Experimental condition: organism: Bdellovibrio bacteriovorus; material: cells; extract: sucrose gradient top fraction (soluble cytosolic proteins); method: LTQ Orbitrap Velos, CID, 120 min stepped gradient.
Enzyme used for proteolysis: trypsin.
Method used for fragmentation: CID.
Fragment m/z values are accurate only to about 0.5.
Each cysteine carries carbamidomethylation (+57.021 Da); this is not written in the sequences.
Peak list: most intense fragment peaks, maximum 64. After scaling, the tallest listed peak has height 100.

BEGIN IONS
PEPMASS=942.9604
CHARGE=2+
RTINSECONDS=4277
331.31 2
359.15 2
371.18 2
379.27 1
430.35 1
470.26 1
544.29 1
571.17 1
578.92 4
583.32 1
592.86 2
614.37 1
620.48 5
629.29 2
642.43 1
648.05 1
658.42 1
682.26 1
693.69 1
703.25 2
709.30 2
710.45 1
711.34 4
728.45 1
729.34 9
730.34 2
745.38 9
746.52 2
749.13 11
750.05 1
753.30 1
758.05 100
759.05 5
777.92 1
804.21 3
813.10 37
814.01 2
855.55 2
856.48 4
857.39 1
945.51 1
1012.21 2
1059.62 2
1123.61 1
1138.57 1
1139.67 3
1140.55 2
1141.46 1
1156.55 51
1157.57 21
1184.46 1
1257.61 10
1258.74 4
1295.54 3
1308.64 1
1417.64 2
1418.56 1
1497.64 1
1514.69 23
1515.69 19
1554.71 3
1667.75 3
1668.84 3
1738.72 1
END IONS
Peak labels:
758.05,y14^2
1156.55,y11
813.10,y15-H2O^2
1514.69,y14
1157.57,y11 M+1
1515.69,y14 M+1
749.13,y14-H2O^2
1257.61,y12
745.38,y7
729.34,b6
620.48,y12-H2O^2
1258.74,y12 M+1
711.34,b6-H2O
856.48,y8-NH3
578.92,y11^2
1139.67,y11-NH3
1667.75,b15
1554.71,b14
1668.84,b15 M+1
629.29,y12^2
331.31,y3
1059.62,y10
730.34,b6 M+1
746.52,y7 M+1
544.29,y5
857.39,y8-NH3 M+1
Candidate peptides:
1. LEQPCTPDAQSNNVIAK (0.99)
Modified residues: only the fixed ones | Theoretical neutral mass: 1883.9047 Da | Intensity explained: 84% | Cleavages seen: 8 of 16 | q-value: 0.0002 | Protein match: Stress response kinase A (srkA, Q6MH53) | Organism: Bdellovibrio bacteriovorus | Neutral mass: 1883.906 Da | Order not fixed by the main ion series: L1-Q3, P4-C5, D8-Q10, S11-N12, N13-V14, A16-K17